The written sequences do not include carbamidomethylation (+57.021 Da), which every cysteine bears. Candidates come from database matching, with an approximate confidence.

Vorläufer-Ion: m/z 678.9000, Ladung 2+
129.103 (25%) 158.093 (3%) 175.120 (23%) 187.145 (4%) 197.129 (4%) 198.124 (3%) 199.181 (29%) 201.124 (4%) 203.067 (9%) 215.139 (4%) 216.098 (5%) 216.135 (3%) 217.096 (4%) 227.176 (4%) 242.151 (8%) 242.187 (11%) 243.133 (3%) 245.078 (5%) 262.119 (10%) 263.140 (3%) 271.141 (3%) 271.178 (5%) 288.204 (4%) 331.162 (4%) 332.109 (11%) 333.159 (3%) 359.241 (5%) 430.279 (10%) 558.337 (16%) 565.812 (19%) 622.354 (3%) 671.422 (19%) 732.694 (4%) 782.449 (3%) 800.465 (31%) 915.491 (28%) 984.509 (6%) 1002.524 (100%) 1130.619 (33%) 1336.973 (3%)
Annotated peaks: {"1002.524": "y9", "1130.619": "y10", "800.465": "y7", "199.181": "a2", "915.491": "y8", "175.120": "y1", "565.812": "y10++", "671.422": "y6", "558.337": "y5", "332.109": "int SDE", "242.187": "int LK", "430.279": "y4", "203.067": "int SD", "242.151": "int IQ", "984.509": "y9-H2O", "271.178": "y2-NH3", "245.078": "int DE", "359.241": "y3", "215.139": "int EI-CO", "288.204": "y2", "331.162": "int KSD", "227.176": "b2", "243.133": "int EI", "158.093": "y1-NH3", "782.449": "y7-H2O", "198.124": "int KS-H2O", "271.141": "int QAA", "216.135": "int KS", "622.354": "y11++"}
Interpretation: LLKSDEIQAAIR 99%
Mods: none
Molecular formula: C59H105N17O19
Explained intensity: 86%
Bond coverage: 11 of 11
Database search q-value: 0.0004
Observed mass: 1355.785 Da
Residues whose order the peaks leave open: none

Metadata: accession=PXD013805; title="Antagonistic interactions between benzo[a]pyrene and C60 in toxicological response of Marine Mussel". Sample from Mytilus galloprovincialis. The sample: material: digestive gland. Digest: trypsin. The data come from LTQ Orbitrap Velos.